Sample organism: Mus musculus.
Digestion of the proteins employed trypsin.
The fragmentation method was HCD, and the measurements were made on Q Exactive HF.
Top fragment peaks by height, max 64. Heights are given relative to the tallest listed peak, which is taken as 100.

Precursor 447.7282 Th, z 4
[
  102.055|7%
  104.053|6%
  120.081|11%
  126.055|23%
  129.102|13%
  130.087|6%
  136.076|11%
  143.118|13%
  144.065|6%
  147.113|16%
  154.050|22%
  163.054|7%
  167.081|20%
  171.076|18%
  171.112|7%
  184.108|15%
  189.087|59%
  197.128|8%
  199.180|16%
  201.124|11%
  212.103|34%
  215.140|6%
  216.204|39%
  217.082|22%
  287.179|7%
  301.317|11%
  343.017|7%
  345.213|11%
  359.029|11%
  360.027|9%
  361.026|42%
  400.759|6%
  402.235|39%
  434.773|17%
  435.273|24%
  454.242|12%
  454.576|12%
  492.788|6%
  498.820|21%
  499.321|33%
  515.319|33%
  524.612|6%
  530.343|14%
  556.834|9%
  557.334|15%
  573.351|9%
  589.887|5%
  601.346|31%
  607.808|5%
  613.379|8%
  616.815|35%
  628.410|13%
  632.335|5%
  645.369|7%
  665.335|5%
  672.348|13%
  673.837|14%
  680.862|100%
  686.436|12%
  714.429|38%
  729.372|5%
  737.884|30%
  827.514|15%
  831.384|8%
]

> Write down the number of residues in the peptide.
15 residues.

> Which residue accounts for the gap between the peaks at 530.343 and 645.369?
A gap of 115.026 fits aspartate (D), residue mass 115.027.

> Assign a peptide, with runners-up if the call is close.
SEPNPLRSMMDNIRK
Conf.: very high
Alternative assignments: n/a

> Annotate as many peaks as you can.
mz,ion
102.055,imm(E)
104.053,imm(M)
129.102,y1-H2O
130.087,y1-NH3
147.113,y1
189.087,a2
217.082,b2
454.242,y11 3+
454.576,y11 3+ M+1
524.612,y13 3+
530.343,y4
632.335,y10 2+
645.369,y5
672.348,y11-NH3 2+
680.862,y11 2+
729.372,y12-NH3 2+
737.884,y12 2+

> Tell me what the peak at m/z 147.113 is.
The peak at m/z 147.113 is assigned to y1, which represents the last residue (K), charge 1+.

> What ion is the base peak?
It is y11 2+ at m/z 680.862: the last 11 residues (PLRSMMDNIRK), charge 2+.

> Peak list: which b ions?
b2.

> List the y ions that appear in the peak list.
y1, y4, y5, y10, y11, y12 and y13.